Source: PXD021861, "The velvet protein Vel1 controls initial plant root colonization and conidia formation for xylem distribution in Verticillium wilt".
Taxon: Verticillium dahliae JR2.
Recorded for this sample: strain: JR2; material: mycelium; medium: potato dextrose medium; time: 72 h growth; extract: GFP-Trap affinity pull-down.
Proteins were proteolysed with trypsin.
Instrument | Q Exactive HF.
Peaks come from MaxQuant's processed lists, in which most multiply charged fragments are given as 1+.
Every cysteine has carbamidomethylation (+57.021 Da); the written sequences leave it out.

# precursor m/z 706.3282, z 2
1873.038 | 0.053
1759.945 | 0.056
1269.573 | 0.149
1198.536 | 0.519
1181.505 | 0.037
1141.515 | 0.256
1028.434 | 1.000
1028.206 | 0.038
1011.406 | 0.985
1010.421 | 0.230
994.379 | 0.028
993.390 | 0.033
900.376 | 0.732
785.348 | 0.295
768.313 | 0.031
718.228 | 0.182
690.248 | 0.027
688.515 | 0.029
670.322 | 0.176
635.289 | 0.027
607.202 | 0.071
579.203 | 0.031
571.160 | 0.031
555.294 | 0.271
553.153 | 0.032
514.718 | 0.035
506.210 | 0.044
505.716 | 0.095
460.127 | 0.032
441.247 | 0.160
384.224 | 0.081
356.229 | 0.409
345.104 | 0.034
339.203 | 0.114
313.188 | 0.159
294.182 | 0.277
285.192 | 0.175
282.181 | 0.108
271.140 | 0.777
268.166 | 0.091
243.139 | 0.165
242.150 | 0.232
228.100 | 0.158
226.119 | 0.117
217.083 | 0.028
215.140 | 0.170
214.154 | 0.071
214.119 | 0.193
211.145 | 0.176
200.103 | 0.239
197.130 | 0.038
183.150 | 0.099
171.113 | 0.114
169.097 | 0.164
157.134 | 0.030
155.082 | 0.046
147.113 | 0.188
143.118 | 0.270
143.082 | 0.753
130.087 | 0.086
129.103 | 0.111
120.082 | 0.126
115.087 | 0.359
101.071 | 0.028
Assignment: AAAGIQDDDNFFK (99%)
Modifications: none
Cleavages seen: 11 of 12
Source protein: J domain-containing protein (BJF96_g3646, A0A2J8DTF0)
Taxon: Verticillium dahliae
Neutral mass: 1410.642 Da
What each peak is: imm. Q at 101.071; a2 at 115.087; imm. F at 120.082; y1-H2O at 129.103; y1-NH3 at 130.087; b2 at 143.082; int GI-CO at 143.118; y1 at 147.113; int GI at 171.113; int AAG at 200.103; b3 at 214.119; int IQ-CO at 214.154; int IQ at 242.150; b4 at 271.140; y2 at 294.182; int AAGI at 313.188; int DDN at 345.104; a5 at 356.229; b5 at 384.224; y3 at 441.247; y8-H2O++ at 505.716; y8-NH3++ at 506.210; y8++ at 514.718; y4 at 555.294; y11++ at 635.289; y5 at 670.322; y6-NH3 at 768.313; y6 at 785.348; y7 at 900.376; y8-H2O at 1010.421; y8-NH3 at 1011.406; y8 at 1028.434; y9 at 1141.515; y10-NH3 at 1181.505; y10 at 1198.536; y11 at 1269.573